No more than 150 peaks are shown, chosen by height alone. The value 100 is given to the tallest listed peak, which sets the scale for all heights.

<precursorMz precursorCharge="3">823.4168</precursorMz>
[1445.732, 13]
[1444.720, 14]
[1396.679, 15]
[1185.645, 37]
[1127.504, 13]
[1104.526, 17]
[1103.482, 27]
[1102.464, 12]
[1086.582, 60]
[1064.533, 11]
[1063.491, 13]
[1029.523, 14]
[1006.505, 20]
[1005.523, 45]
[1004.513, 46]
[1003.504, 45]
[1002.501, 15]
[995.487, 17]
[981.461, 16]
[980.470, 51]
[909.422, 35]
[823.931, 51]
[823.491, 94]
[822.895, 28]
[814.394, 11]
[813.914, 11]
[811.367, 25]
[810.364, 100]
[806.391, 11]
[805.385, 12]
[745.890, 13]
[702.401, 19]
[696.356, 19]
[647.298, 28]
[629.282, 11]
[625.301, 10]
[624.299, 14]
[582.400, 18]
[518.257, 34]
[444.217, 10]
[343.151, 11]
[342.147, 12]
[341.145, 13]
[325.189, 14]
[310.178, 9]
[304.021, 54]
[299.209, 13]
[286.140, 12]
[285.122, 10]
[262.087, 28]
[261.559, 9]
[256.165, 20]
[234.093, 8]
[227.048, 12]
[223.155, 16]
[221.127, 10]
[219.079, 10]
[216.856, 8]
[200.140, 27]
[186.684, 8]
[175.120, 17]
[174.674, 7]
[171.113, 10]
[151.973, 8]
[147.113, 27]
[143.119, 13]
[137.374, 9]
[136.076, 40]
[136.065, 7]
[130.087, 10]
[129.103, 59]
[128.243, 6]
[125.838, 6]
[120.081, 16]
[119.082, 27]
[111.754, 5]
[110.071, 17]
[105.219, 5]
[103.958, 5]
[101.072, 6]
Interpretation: AKVIGIDLGTTNSAM[Oxidation]AVYEGNEAK (confidence 90%)
Monoisotopic mass: 2467.2265 Da; Precursor mass error: +0.9 ppm; Explained intensity: 35%; Bonds covered: 11 of 23; Species: Helicobacter cinaedi
Peak labels: 810.364 (y7+), 129.103 (y1-H2O+), 980.470 (y9+), 1004.513 (b20++), 136.076 (imm Y), 909.422 (y8+), 518.257 (y5+), 647.298 (y6+), 147.113 (y1+), 200.140 (b2+), 811.367 (y7+ 13C), 582.400 (b6+), 995.487 (b20-H2O++), 299.209 (b3+), 1127.504 (y10+), 286.140 (internal GID), 629.282 (y6-H2O+), 130.087 (y1-NH3+), 444.217 (y4-NH3+)

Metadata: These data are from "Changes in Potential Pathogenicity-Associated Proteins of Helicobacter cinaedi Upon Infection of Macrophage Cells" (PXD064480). organism=Helicobacter cinaedi CCUG 18818 = ATCC BAA-847. Conditions of this sample: strain: ATCC BAA-847. The proteins underwent trypsin digestion. Acquisition instrument: Q Exactive HF.